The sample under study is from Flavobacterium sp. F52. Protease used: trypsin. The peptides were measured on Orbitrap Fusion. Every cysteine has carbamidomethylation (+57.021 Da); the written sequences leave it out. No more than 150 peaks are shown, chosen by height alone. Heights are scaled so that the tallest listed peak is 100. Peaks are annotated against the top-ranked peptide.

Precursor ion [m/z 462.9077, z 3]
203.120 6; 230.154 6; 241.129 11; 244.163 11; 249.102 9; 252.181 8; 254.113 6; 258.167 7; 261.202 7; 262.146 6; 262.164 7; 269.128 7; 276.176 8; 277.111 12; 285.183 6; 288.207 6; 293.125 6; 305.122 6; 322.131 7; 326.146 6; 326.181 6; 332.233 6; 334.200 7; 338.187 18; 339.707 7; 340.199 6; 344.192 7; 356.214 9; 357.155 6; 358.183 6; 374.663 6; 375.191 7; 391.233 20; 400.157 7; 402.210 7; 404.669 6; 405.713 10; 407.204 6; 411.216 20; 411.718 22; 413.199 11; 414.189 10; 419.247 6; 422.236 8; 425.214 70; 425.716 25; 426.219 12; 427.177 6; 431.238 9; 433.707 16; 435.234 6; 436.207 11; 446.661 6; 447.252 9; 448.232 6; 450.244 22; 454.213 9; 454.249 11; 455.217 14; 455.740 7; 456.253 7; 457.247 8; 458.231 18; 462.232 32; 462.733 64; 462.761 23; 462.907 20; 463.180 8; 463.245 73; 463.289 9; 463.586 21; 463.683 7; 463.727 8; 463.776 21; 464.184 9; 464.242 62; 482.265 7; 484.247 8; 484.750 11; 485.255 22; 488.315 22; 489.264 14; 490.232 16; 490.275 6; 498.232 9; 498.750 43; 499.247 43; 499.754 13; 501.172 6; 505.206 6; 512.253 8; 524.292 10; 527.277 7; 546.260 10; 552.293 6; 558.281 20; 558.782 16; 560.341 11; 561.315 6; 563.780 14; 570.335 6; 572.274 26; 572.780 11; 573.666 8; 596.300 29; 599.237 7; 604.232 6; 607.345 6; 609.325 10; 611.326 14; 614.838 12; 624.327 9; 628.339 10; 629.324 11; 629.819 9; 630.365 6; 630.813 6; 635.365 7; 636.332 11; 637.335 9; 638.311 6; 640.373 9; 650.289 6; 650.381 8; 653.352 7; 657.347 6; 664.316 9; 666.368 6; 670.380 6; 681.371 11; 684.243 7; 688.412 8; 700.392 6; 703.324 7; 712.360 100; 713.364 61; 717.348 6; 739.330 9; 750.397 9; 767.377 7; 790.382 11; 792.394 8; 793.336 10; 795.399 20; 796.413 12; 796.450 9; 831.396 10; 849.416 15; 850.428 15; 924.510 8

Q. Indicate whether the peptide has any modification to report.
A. No, nothing to report.

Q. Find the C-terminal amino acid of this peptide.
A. Residue: lysine (K).

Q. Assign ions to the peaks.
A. 241.129 b2-NH3, 244.163 y2, 338.187 y5^2, 391.233 y3, 400.157 internal-DHF, 425.214 b7^2, 425.716 b7^2 iso1, 426.219 b7^2 iso2, 456.253 a4, 462.907 prec^3, 484.247 b4, 490.232 b8-NH3^2, 498.750 b8^2, 499.247 b8^2 iso1, 499.754 b8^2 iso2, 563.780 b9-NH3^2, 572.274 b9^2, 572.780 b9^2 iso1, 712.360 b6, 713.364 b6 iso1, 790.382 y6, 831.396 b7-H2O, 849.416 b7

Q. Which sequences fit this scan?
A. TRPELDHFFPK
P(correct): 0.99

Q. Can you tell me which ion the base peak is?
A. The peak at m/z 712.360 is the ion b6, which here means the first 6 residues (TRPELD), charge 1+.

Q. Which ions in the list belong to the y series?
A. y2, y3, y5 and y6.